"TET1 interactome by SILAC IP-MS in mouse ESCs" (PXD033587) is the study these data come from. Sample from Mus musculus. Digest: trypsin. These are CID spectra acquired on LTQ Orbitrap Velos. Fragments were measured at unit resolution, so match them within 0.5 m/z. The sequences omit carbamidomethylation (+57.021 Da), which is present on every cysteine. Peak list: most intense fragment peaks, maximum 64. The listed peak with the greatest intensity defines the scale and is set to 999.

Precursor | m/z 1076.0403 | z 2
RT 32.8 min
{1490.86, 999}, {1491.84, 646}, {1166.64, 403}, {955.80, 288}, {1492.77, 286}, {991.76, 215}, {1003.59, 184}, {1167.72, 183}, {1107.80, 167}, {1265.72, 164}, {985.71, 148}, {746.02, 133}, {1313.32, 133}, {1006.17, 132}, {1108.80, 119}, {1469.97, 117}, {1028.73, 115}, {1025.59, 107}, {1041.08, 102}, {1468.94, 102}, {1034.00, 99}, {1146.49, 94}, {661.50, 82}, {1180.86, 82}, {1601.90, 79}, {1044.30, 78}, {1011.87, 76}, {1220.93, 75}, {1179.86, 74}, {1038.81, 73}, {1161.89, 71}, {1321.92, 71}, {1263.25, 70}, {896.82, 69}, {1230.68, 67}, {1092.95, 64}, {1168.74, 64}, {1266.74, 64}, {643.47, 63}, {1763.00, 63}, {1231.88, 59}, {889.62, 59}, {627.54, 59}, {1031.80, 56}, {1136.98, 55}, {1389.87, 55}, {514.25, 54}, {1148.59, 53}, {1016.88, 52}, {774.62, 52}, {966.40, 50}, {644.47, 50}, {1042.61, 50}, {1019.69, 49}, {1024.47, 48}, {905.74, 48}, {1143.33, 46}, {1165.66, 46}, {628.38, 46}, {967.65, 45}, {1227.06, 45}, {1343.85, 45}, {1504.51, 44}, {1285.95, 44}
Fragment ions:
m/z 514.25: y4
m/z 627.54: y5 +L
m/z 774.62: y6 +F
m/z 889.62: y7 +D
m/z 1003.59: y8 +N
m/z 1166.64: y9 +Y
m/z 1265.72: y10 +V
m/z 1490.86: y12 +PQ
m/z 746.02: y12++
m/z 1763.00: y15 +GSQ
m/z 955.80: y16++ +F
m/z 1019.69: y17++ +Q
m/z 661.50: b6
m/z 985.71: b9 +PQV
m/z 1601.90: y13-NH3
m/z 643.47: b6-H2O
m/z 967.65: b9-H2O
m/z 1167.72: y9 iso1
m/z 1266.74: y10 iso1
m/z 1491.84: y12 iso1
Top candidate: LQFGSQPQVYNDFLDIMK[Label:13C(6)15N(2)] 99%
Calculated mass: 2150.0598 Da; Mass error: +2.9 ppm; Protein match: Paired amphipathic helix protein Sin3a (Sin3a, Q60520); Protein's organism: Mus musculus